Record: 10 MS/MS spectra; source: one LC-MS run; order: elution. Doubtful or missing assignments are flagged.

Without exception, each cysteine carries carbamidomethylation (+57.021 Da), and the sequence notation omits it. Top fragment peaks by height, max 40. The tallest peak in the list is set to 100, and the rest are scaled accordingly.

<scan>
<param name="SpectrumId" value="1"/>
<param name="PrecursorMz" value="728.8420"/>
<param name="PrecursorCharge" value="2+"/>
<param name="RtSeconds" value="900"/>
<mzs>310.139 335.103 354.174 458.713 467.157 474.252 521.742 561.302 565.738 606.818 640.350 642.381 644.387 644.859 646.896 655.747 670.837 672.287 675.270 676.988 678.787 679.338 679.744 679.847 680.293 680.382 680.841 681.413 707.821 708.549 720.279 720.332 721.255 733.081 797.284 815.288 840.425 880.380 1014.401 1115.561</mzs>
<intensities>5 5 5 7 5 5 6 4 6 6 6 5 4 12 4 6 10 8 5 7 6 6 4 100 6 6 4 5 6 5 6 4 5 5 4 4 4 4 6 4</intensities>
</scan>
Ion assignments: y6 at 642.381, parent-H3PO4²⁺ at 679.847, parent-NH3²⁺ at 720.332, b7-H2O at 797.284, b7 at 815.288, y11-H3PO4 at 1115.561
Call: RSSTS[+79.9663]SEPTPTVK
P(correct): 0.20
Could also be: RSS[+79.9663]TSSEPTPTVK (prob. 0.15); RSST[+79.9663]SSEPTPTVK (prob. 0.10); RS[+79.9663]STSSEPTPTVK (prob. 0.10)
Localization is not certain.

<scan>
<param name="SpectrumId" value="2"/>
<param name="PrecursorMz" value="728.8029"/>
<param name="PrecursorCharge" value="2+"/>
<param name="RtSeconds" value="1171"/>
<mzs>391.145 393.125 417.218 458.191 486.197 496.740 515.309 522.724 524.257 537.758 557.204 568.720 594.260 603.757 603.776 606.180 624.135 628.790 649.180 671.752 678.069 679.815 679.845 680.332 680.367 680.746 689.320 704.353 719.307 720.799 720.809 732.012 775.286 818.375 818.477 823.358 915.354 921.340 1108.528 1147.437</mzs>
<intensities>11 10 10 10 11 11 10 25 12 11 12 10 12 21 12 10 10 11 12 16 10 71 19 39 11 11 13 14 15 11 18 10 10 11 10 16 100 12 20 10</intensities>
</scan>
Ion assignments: b4-H2O at 524.257, y9²⁺ at 603.757, internal PDS[+79.9663]PE at 606.180, parent-H3PO4²⁺ at 679.815, b7-H3PO4 at 823.358, y7 at 915.354, b7 at 921.340, y9-H3PO4 at 1108.528, b9 at 1147.437
Call: SYYKPDS[+79.9663]PEYK
P(correct): 0.90
Could also be: none
Mods: phosphorylation on S7
Calculated monoisotopic mass: 1455.5959 Da
Source protein: Protein polybromo-1 (PBRM1, Q86U86)
Location: 125-135

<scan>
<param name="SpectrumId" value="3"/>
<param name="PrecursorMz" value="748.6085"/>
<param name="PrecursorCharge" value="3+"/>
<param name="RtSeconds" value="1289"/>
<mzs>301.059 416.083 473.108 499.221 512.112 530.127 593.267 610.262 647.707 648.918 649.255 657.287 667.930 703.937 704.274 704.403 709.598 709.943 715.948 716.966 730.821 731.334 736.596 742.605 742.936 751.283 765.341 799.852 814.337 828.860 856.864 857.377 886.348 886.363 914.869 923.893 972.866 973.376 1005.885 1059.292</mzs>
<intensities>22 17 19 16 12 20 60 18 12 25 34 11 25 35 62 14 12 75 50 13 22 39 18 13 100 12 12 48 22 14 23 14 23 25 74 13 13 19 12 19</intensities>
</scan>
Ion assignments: b2 at 301.059, b3 at 416.083, b4 at 473.108, y8²⁺ at 499.221, b5-H2O at 512.112, b5 at 530.127, y10²⁺ at 593.267, y11²⁺ at 657.287, parent-H3PO4³⁺ at 715.948, y12²⁺ at 730.821, parent-H2O³⁺ at 742.605, parent-NH3³⁺ at 742.936, y13-H3PO4²⁺ at 765.341, y13²⁺ at 814.337, y15²⁺ at 886.348, y16²⁺ at 914.869, b9 at 1059.292
Call: Y[+79.9663]GDGGSS[+79.9663]FQSTTGHCVHMR
P(correct): 0.95
Could also be: none
Mods: phosphorylation on Y1 and phosphorylation on S7
Calculated monoisotopic mass: 2242.7963 Da
Source protein: Heterogeneous nuclear ribonucleoprotein H2 (HNRNPH2, P55795)
Location: 276-294

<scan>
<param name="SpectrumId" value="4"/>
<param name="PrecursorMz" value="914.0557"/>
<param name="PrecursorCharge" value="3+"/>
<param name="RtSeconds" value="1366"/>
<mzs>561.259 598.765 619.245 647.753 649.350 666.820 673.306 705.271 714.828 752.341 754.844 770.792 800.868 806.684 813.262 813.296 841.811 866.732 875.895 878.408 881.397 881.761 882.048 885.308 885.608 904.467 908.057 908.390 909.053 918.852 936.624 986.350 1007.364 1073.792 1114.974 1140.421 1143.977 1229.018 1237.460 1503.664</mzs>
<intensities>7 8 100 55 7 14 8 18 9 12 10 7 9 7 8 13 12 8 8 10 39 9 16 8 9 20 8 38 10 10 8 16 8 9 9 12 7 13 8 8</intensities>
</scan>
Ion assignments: y5 at 561.259, y12-H3PO4²⁺ at 598.765, y11²⁺ at 619.245, y12²⁺ at 647.753, b8 at 649.350, y13²⁺ at 705.271, b17-H2O²⁺ at 714.828, b18²⁺ at 752.341, b19²⁺ at 800.868, y15²⁺ at 813.296, y16²⁺ at 841.811, parent-H3PO4³⁺ at 881.397, b11 at 904.467, parent-H2O³⁺ at 908.057, parent-NH3³⁺ at 908.390, y18²⁺ at 918.852, y8 at 986.350, y10 at 1140.421, y11 at 1237.460, b18 at 1503.664
Call: AAAAGLGHPASPGGSEDGPPGS[+79.9663]EEEDAAR
P(correct): 0.90
Could also be: none
Mods: phosphorylation on S22
Calculated monoisotopic mass: 2739.1410 Da
Source protein: AT-rich interactive domain-containing protein 3A (ARID3A, Q99856)
Location: 67-95

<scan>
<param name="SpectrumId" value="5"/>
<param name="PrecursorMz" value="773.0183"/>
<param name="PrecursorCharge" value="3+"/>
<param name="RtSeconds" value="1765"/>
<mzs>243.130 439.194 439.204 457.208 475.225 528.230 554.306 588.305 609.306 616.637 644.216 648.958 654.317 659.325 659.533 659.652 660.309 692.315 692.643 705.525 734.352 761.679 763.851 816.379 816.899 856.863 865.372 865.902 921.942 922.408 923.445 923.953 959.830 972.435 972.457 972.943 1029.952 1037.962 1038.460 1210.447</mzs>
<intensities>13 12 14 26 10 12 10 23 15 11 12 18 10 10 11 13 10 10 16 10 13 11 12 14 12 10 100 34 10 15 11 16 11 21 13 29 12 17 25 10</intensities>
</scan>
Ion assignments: b2 at 243.130, b4-H2O at 457.208, b4 at 475.225, y9-NH3²⁺ at 528.230, b5 at 588.305, y12-H3PO4²⁺ at 659.325, y15-H3PO4²⁺ at 816.379, y15-NH3²⁺ at 856.863, y15²⁺ at 865.372, y17-H3PO4²⁺ at 923.445, y17-H3PO4²⁺ isotope at 923.953, y17²⁺ at 972.435, y17²⁺ isotope at 972.943, y18²⁺ at 1037.962, y18²⁺ isotope at 1038.460
Call: EIMTLGQENQTSSVS[+79.9663]DDRVK
P(correct): 0.45
Could also be: EIMTLGQENQTSS[+79.9663]VSDDRVK (prob. 0.25); EIMTLGQENQTS[+79.9663]SVSDDRVK (prob. 0.15); EIMTLGQENQT[+79.9663]SSVSDDRVK (prob. 0.05)
Localization is not certain.
Source protein: Sentrin-specific protease 5 (SENP5, Q96HI0)
Location: 393-412

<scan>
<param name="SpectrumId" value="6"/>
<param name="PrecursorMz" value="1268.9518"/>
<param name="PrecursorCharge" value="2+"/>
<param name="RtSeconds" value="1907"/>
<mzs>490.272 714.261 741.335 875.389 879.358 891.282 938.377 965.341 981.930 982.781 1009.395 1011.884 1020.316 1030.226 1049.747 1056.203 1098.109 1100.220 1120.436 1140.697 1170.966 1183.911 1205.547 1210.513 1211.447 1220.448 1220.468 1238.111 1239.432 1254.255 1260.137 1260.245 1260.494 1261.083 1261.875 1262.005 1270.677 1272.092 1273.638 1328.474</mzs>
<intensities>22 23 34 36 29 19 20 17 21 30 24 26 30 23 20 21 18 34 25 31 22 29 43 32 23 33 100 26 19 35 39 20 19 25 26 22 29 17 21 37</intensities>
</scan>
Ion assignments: y8 at 714.261, b7 at 891.282, y10 at 965.341, y12 at 1211.447
Call: S[+79.9663]MDSYLNQSYGMDNHSGGGGGS[+79.9663]R
P(correct): 0.15
Could also be: S[+79.9663]MDSYLNQSYGMDNHS[+79.9663]GGGGGSR (prob. 0.15); SMDSYLNQSY[+79.9663]GMDNHS[+79.9663]GGGGGSR (prob. 0.05); SMDSYLNQSY[+79.9663]GMDNHSGGGGGS[+79.9663]R (prob. 0.05)
Localization is not certain.

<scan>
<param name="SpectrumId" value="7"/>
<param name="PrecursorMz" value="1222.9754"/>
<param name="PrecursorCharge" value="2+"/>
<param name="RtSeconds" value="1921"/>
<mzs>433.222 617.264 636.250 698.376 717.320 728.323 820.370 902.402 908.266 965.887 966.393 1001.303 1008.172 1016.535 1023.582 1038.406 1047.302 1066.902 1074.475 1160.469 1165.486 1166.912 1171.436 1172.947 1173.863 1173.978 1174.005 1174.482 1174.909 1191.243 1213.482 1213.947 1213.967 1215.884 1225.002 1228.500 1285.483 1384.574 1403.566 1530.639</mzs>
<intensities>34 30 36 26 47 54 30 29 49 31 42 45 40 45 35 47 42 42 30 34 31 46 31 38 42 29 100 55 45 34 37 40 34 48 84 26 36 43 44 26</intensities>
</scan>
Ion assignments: b5 at 617.264, b8 at 902.402, b10 at 1160.469, y24²⁺ at 1165.486, y13 at 1171.436, parent-H3PO4²⁺ at 1173.978, parent-H3PO4²⁺ isotope at 1174.482, parent-H2O²⁺ at 1213.967, y15 at 1285.483, b14-H2O at 1384.574
Call: DVWDTVGEEEGGGAGS[+79.9663]GGGSEEGAR
P(correct): 0.35
Could also be: DVWDTVGEEEGGGAGSGGGS[+79.9663]EEGAR (prob. 0.25)
Localization is not certain.

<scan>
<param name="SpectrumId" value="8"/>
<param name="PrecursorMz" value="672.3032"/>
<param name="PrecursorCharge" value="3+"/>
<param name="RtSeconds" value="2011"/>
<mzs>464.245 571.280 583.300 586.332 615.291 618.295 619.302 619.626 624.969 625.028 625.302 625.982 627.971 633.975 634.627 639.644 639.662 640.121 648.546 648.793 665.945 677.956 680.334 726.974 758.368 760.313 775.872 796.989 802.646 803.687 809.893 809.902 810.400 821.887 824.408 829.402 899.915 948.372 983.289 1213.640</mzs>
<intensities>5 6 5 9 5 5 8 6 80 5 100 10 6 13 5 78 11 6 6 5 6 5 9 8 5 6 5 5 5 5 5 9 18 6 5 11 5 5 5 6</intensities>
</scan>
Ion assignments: y8²⁺ at 464.245, parent-H3PO4³⁺ at 639.644, y14²⁺ at 809.902, y7-H2O at 810.400
Call: TS[+79.9663]QDYQALTVHDNLAMK
P(correct): 0.15
Could also be: TSQDYQALT[+79.9663]VHDNLAMK (prob. 0.15); TSQDY[+79.9663]QALTVHDNLAMK (prob. 0.15); T[+79.9663]SQDYQALTVHDNLAMK (prob. 0.15)
Localization is not certain.

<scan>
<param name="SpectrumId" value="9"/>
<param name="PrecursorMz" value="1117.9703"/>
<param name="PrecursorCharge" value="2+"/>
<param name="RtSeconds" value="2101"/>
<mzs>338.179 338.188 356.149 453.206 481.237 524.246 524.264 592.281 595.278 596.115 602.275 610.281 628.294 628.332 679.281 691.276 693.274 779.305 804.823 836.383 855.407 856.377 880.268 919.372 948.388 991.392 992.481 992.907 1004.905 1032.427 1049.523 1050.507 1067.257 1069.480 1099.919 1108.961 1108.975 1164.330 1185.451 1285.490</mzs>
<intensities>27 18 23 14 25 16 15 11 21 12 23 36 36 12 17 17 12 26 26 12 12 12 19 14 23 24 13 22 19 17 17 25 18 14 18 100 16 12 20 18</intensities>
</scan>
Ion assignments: y2 at 338.179, y3 at 453.206, b6-H2O at 481.237, y4 at 524.246, y5 at 595.278, b7-H2O at 610.281, b7 at 628.294, y11²⁺ at 691.276, b9-H2O at 836.383, y15²⁺ at 919.372, y17²⁺ at 991.392, y18-NH3²⁺ at 1032.427, b11 at 1050.507, parent-H2O²⁺ at 1108.961, y9 at 1185.451
Call: GPVSGTEPEPVYS[+79.9663]MEAADYR
P(correct): 0.70
Could also be: GPVSGTEPEPVY[+79.9663]SMEAADYR (prob. 0.15)
Localization is not certain.
Source protein: Src substrate cortactin (CTTN, Q14247)
Location: 435-454

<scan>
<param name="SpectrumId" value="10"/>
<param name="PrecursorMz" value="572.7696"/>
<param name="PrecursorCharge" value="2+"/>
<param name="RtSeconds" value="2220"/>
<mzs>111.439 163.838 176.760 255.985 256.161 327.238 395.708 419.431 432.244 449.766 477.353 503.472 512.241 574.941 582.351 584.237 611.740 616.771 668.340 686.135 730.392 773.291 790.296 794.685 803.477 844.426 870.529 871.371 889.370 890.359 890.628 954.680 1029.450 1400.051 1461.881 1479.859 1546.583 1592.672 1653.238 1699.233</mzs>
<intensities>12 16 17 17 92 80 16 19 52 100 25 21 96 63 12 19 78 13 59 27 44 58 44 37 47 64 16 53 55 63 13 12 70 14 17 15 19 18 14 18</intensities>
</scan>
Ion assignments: b3 at 256.161, y4 at 432.244, y6 at 790.296, y7-H2O at 871.371, y7 at 889.370
Call: AALVDY[+79.9663]LDGK
P(correct): 0.90
Could also be: none
Mods: phosphorylation on Y6
Calculated monoisotopic mass: 1143.5213 Da
Source protein: Superkiller complex protein 3 (SKIC3, Q6PGP7)
Location: 682-691

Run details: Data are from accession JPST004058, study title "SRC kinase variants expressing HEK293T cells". The sample material stems from Homo sapiens. Recorded for this sample: strain: HEK293T; material: cell lysate; extract: TiO2 phosphopeptide enrichment. Proteolysis was carried out with trypsin.